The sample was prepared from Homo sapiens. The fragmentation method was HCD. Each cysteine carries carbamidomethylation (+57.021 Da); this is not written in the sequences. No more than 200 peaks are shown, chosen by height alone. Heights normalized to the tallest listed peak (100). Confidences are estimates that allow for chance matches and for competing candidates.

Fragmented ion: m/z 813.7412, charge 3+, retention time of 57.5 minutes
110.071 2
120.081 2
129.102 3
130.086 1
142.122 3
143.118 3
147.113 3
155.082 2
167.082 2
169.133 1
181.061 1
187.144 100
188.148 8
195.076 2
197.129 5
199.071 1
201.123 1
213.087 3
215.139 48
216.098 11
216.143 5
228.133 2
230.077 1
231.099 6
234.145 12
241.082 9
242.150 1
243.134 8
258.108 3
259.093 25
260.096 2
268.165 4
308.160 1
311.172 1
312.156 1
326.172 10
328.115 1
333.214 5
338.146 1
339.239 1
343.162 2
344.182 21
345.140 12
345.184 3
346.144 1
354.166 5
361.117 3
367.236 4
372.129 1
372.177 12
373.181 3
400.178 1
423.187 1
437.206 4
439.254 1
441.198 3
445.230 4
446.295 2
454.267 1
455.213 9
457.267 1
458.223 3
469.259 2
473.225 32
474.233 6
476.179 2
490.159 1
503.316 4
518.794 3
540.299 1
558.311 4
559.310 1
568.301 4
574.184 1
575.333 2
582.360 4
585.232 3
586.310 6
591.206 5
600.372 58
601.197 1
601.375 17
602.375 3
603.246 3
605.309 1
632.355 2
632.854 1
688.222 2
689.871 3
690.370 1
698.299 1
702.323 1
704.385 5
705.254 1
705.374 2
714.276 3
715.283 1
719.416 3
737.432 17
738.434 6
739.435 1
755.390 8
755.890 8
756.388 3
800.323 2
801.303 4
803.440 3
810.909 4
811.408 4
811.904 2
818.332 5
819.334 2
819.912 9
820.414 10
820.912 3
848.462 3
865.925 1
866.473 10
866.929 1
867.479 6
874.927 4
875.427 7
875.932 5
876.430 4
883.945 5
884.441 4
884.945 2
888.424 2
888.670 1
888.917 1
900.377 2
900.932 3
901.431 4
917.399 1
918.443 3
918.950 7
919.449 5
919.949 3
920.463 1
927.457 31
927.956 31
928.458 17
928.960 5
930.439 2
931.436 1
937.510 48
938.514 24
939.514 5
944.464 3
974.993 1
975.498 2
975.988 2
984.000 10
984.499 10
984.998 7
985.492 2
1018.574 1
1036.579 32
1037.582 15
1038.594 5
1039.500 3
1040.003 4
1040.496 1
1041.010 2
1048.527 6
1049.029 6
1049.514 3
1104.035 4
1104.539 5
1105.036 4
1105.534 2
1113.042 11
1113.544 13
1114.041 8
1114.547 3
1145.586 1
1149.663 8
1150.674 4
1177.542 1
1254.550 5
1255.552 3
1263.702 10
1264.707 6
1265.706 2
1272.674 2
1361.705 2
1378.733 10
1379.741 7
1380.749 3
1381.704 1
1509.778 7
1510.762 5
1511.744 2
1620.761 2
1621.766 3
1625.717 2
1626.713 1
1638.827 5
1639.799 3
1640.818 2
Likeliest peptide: TLEEISQEMDNLVAEHPGLVSK [very high, 99%]
Elemental formula: C104H171N27O38S | Monoisotopic mass: 2438.1999 Da | Matched intensity: 86% | Source protein: Carboxypeptidase A2 (CPA2, P48052) | Taxon: Homo sapiens | Measured neutral mass: 2438.202 Da
Marked peaks: 147.113 (y1), 234.145 (y2), 333.214 (y3), 446.295 (y4), 503.316 (y5), 600.372 (y6), 737.432 (y7), 866.473 (y8), 937.510 (y9), 469.259 (y9^2+), 1036.579 (y10), 518.794 (y10^2+), 1149.663 (y11), 575.333 (y11^2+), 1263.702 (y12), 632.355 (y12^2+), 1378.733 (y13), 689.871 (y13^2+), 1509.778 (y14), 755.390 (y14^2+), 1638.827 (y15), 819.912 (y15^2+), 883.945 (y16^2+), 927.457 (y17^2+), 984.000 (y18^2+), 1048.527 (y19^2+), 1113.042 (y20^2+), 215.139 (b2), 344.182 (b3), 473.225 (b4), 586.310 (b5), 930.439 (b8), 129.102 (y1-18), 130.086 (y1-17), 582.360 (y6-18), 719.416 (y7-18), 848.462 (y8-18), 1018.574 (y10-18), 1361.705 (y13-17), 810.909 (y15-18^2+), 875.427 (y16-17^2+), 918.443 (y17-18^2+), 918.950 (y17-17^2+), 974.993 (y18-18^2+), 1040.003 (y19-17^2+), 1104.035 (y20-18^2+), 197.129 (b2-18), 326.172 (b3-18), 455.213 (b4-18), 568.301 (b5-18), 187.144 (a2), 445.230 (a4), 558.311 (a5), 155.082 (PG internal), 201.123 (IS internal), 216.098 (SQ internal), 228.133 (NL internal), 230.077 (DN internal), 231.099 (EE-28 internal), 241.082 (EE-18 internal), 243.134 (LE internal), 258.108 (QE internal), 259.093 (EE internal), 268.165 (PGL internal), 338.146 (AEH internal), 343.162 (DNL internal), 345.140 (SQE internal), 354.166 (LEE-18 internal), 361.117 (MDN internal), 367.236 (PGLV internal), 372.177 (LEE internal), 454.267 (PGLVS internal), 458.223 (EISQ internal), 476.179 (SQEM internal), 490.159 (EMDN internal), 110.071 (Imm-H), 188.148 (a2 13C), 216.143 (b2 13C), 260.096 (EE internal 13C), 345.184 (b3 13C), 346.144 (SQE internal 13C), 373.181 (LEE internal 13C), 559.310 (a5 13C), 601.375 (y6 13C), 602.375 (y6 13C2), 632.854 (y12^2+ 13C), 690.370 (y13^2+ 13C), 738.434 (y7 13C), 739.435 (y7 13C2), 755.890 (y14^2+ 13C), 756.388 (y14^2+ 13C2), 811.408 (y15-18^2+ 13C), 811.904 (y15-18^2+ 13C2), 820.414 (y15^2+ 13C), 820.912 (y15^2+ 13C2), 867.479 (y8 13C), 875.932 (y16-17^2+ 13C), 876.430 (y16-17^2+ 13C2), 884.441 (y16^2+ 13C), 884.945 (y16^2+ 13C2), 919.449 (y17-17^2+ 13C), 919.949 (y17-17^2+ 13C2), 927.956 (y17^2+ 13C), 928.458 (y17^2+ 13C2), 928.960 (y17^2+ 13C3), 931.436 (b8 13C), 938.514 (y9 13C), 939.514 (y9 13C2), 975.498 (y18-18^2+ 13C), 984.499 (y18^2+ 13C), 984.998 (y18^2+ 13C2), 985.492 (y18^2+ 13C3), 1037.582 (y10 13C), 1040.496 (y19-17^2+ 13C), 1049.029 (y19^2+ 13C), 1104.539 (y20-18^2+ 13C), 1105.036 (y20-18^2+ 13C2), 1105.534 (y20-18^2+ 13C3), 1113.544 (y20^2+ 13C), 1114.041 (y20^2+ 13C2), 1114.547 (y20^2+ 13C3), 1150.674 (y11 13C), 1264.707 (y12 13C), 1265.706 (y12 13C2), 1379.741 (y13 13C), 1380.749 (y13 13C2)